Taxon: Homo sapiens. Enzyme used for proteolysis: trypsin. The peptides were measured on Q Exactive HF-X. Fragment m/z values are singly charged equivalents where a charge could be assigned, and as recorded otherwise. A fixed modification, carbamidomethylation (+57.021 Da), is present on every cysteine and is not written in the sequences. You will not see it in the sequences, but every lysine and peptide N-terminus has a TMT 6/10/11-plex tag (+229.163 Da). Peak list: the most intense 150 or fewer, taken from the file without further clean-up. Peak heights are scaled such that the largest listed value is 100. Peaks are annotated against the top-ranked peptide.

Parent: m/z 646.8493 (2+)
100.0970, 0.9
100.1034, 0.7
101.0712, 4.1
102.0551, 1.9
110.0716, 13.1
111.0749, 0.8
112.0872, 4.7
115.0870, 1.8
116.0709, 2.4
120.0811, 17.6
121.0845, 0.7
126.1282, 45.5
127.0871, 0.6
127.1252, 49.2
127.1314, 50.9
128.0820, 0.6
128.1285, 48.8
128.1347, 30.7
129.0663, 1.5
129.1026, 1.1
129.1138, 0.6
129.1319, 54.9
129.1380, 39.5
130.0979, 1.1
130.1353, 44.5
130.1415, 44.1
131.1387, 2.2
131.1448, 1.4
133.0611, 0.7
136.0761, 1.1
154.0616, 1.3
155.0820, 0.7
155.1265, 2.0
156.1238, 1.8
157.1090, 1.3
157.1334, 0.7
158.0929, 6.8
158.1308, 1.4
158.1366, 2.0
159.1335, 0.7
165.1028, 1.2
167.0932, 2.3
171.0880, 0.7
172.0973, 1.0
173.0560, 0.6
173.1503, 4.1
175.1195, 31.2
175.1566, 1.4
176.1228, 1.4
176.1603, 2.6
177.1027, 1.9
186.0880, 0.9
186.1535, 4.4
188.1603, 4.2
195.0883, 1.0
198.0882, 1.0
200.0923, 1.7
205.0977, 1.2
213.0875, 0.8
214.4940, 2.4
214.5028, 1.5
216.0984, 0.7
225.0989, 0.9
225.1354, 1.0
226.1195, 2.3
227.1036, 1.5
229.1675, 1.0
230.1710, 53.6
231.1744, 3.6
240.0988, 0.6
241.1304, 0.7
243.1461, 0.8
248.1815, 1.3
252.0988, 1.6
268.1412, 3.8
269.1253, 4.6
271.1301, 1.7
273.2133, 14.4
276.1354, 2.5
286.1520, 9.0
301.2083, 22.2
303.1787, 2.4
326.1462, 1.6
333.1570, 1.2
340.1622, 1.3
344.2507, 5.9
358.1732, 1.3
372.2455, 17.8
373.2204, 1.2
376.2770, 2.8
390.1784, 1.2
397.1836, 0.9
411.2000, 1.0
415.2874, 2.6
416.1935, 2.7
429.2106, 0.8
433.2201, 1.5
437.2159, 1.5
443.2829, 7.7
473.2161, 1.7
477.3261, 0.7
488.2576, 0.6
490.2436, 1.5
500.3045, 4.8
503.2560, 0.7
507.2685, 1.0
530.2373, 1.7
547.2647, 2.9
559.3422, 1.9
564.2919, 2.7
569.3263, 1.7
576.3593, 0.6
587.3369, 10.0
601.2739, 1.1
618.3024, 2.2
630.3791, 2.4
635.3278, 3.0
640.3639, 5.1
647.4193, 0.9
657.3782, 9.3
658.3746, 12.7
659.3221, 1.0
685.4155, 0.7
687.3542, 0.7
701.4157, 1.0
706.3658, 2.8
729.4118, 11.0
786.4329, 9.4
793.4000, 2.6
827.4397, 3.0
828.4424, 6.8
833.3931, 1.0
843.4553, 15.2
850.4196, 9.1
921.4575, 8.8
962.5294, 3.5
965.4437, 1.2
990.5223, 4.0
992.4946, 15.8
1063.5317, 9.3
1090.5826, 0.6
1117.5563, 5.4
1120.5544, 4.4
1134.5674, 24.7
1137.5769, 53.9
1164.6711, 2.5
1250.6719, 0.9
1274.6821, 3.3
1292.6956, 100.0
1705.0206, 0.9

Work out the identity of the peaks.
175.1195,y1 +R
303.1787,y2 +Q
507.2685,y4 +GF
564.2919,y5 +G
635.3278,y6 +A
706.3658,y7 +A
793.4000,y8 +S
850.4196,y9 +G
921.4575,y10 +A
992.4946,y11 +A
301.2083,b1 +A
372.2455,b2 +A
443.2829,b3 +A
500.3045,b4 +G
587.3369,b5 +S
658.3746,b6 +A
729.4118,b7 +A
786.4329,b8 +G
843.4553,b9 +G
990.5223,b10 +F
157.1090,y1-H2O
158.0929,y1-NH3
286.1520,y2-NH3
433.2201,y3-NH3
490.2436,y4-NH3
547.2647,y5-NH3
618.3024,y6-NH3
833.3931,y9-NH3
569.3263,b5-H2O
640.3639,b6-H2O
273.2133,a1
344.2507,a2
415.2874,a3
559.3422,a5
630.3791,a6
701.4157,a7
962.5294,a10
1292.6956,precursor
129.0663,internal-AG
177.1027,internal-GF-CO
186.0880,internal-AGG
198.0882,internal-AGS-H2O
205.0977,internal-GF
216.0984,internal-AGS
276.1354,internal-FQ
333.1570,internal-GFQ
390.1784,internal-GGFQ
101.0712,Q immonium
112.0872,R-NH3 immonium
120.0811,F immonium
129.1138,R immonium
230.1710,intact tag
126.1282,reporter ion
127.1252,reporter ion
127.1314,reporter ion
128.1285,reporter ion
128.1347,reporter ion
129.1319,reporter ion
129.1380,reporter ion
130.1353,reporter ion
130.1415,reporter ion
131.1387,reporter ion
131.1448,reporter ion
121.0845,F immonium iso1
176.1228,y1 iso1
231.1744,intact tag iso1

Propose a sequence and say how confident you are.
AAAGSAAGGFQR
Conf.: 99%

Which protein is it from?
AT-rich interactive domain-containing protein 1B (ARID1B, Q8NFD5), residues 476 to 487.

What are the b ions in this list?
b1, b2, b3, b4, b5, b6, b7, b8, b9 and b10.